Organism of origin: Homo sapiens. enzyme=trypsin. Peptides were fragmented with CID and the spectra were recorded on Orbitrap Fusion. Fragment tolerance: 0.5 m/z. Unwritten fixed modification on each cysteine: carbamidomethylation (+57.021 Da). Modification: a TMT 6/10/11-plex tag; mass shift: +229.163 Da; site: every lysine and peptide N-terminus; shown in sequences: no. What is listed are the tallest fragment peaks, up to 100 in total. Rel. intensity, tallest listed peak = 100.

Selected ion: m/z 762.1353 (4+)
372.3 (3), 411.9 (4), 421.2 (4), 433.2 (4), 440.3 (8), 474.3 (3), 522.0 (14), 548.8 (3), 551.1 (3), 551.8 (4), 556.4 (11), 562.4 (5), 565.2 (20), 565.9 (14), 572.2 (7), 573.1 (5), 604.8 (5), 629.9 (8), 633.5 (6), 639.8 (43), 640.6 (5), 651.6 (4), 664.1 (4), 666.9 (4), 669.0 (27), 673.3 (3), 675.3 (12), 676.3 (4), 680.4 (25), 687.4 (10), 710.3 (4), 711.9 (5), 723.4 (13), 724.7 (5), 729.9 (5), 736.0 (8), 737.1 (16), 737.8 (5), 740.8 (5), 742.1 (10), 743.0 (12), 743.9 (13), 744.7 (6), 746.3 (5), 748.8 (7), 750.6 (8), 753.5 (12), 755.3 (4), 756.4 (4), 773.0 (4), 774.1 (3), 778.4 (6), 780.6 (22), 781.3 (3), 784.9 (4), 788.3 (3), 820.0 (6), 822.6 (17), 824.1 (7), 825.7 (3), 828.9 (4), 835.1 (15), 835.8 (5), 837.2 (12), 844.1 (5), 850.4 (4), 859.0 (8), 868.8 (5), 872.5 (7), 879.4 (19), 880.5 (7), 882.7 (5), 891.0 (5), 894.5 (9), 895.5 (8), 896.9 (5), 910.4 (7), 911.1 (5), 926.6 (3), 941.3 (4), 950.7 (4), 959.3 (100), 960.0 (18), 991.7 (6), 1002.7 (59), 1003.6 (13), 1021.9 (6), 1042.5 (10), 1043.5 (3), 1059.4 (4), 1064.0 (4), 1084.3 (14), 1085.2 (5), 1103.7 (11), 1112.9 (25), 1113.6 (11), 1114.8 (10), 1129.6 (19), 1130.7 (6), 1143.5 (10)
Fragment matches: 687.4 (y6); 1143.5 (y11); 680.4 (y13²⁺); 737.1 (y14²⁺); 780.6 (y15²⁺); 837.2 (y16²⁺); 959.3 (y18²⁺); 639.8 (y18³⁺); 1002.7 (y19²⁺); 669.0 (y19³⁺); 1084.3 (y20²⁺); 723.4 (y20³⁺); 1112.9 (y21²⁺); 474.3 (b2); 675.3 (b5); 822.6 (b6); 879.4 (b7); 1042.5 (b8); 1129.6 (b9); 894.5 (b15²⁺); 835.1 (b14-H2O²⁺); 676.3 (b5 13C); 880.5 (b7 13C); 1043.5 (b8 13C); 1130.7 (b9 13C)
Best candidate: MLSGGFGYSPFLSITDGNMPGTRPASR (99%)
Modifications: only the fixed ones
Molecular formula: C131[13C]4H210N35[15N]O40S2
Backbone bonds with an ion: 13 of 26
From protein: Myeloid leukemia factor 2 (MLF2, Q15773)
Observed mass: 3044.512 Da